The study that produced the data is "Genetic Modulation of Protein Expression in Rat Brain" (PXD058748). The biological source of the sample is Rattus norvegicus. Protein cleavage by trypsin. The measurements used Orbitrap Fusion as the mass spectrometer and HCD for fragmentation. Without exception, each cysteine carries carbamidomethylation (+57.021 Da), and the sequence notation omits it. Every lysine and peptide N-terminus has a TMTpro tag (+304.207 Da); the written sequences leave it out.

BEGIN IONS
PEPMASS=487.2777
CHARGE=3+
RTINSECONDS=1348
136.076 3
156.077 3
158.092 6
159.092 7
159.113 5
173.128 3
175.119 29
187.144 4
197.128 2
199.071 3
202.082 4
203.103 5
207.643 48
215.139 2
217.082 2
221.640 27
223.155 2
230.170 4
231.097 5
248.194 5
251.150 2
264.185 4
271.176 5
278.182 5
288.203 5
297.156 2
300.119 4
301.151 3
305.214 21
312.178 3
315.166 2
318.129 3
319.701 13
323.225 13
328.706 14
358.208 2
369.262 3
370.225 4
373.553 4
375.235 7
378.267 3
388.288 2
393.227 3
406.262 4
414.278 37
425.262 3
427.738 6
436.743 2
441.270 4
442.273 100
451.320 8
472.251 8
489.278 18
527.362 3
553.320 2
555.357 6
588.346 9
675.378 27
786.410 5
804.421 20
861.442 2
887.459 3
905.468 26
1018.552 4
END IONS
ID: HITESVNSIR, 0.99
Formula: C56[13C]7H107N17[15N]2O20 | Theoretical neutral mass: 1458.8115 Da | Mass error: -0.2 ppm | Explained intensity: 76% | Cleavages seen: 9 of 9 | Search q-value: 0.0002 | Protein: 1-phosphatidylinositol 4,5-bisphosphate phosphodiesterase beta-3 (Plcb3, Q99JE6) | Residues: 1128-1137 | Protein's organism: Rattus norvegicus | Observed mass: 1458.811 Da
Assignments: 175.119 y1, 288.203 y2, 375.235 y3, 489.278 y4, 588.346 y5, 675.378 y6, 804.421 y7, 905.468 y8, 1018.552 y9, 442.273 b1, 221.640 b1++, 555.357 b2, 278.182 b2++, 328.706 b3++, 393.227 b4++, 436.743 b5++, 158.092 y1-NH3, 271.176 y2-NH3, 358.208 y3-NH3, 472.251 y4-NH3, 786.410 y7-H2O, 887.459 y8-H2O, 319.701 b3-H2O++, 427.738 b5-H2O++, 414.278 a1, 527.362 a2, 187.144 IT-CO internal, 197.128 IT-H2O internal, 199.071 ES-H2O internal, 202.082 NS internal, 203.103 TE-CO internal, 215.139 IT internal, 217.082 ES internal, 231.097 TE internal, 297.156 NSI-H2O internal, 300.119 TES-H2O internal, 301.151 SVN internal, 315.166 NSI internal, 318.129 TES internal, 305.214 tag ion